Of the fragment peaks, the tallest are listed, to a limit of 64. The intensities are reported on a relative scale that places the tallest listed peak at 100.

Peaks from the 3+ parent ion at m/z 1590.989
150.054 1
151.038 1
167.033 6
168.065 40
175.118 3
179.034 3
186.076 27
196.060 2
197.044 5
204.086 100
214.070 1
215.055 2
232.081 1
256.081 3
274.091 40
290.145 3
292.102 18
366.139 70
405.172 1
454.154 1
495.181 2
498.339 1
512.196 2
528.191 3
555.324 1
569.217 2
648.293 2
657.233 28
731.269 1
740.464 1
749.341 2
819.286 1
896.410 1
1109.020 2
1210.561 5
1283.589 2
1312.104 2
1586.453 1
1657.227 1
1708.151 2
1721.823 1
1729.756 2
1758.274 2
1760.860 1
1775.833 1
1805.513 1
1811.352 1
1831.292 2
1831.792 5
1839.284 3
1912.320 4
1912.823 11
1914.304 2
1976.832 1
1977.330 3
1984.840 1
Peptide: SLGSGGSVSQLFSN(HexNAc5Hex5Fuc1NeuAc2)FTGSVDDR (90%)
Modifications: an N-glycan of composition HexNAc5Hex5Fuc1NeuAc2 on N14
Calculated monoisotopic mass: 4769.9443 Da
Explained intensity: 81%
Bonds covered: 6 of 21
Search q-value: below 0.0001
Explained peaks:
150.054 1 unknown
151.038 1 unknown
167.033 6 unknown
168.065 40 ox HexNAc-2H2O
175.118 3 y1
179.034 3 unknown
186.076 27 ox HexNAc-H2O
196.060 2 unknown
197.044 5 unknown
204.086 100 ox HexNAc
214.070 1 unknown
215.055 2 unknown
232.081 1 unknown
256.081 3 unknown
274.091 40 ox NeuAc-H2O
290.145 3 y2
292.102 18 ox NeuAc
366.139 70 ox HexHexNAc
405.172 1 y3
454.154 1 unknown
495.181 2 unknown
498.339 1 unknown
512.196 2 ox HexHexNAcFuc
528.191 3 ox Hex2HexNAc
555.324 1 unknown
569.217 2 unknown
648.293 2 y6
657.233 28 ox HexHexNAcNeuAc
731.269 1 unknown
740.464 1 unknown
749.341 2 y7
819.286 1 unknown
896.410 1 y8
1109.020 2 Y0²⁺
1210.561 5 Y1²⁺
1283.589 2 Y1+Fuc²⁺
1312.104 2 Y2²⁺
1586.453 1 unknown
1657.227 1 unknown
1708.151 2 unknown
1721.823 1 unknown
1729.756 2 unknown
1758.274 2 unknown
1760.860 1 unknown
1775.833 1 unknown
1805.513 1 unknown
1811.352 1 unknown
1831.292 2 unknown
1831.792 5 unknown
1839.284 3 unknown
1912.320 4 unknown
1912.823 11 unknown
1914.304 2 unknown
1976.832 1 unknown
1977.330 3 unknown
1984.840 1 unknown

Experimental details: The peptides come from proteins digested with trypsin. Dissociation method: HCD.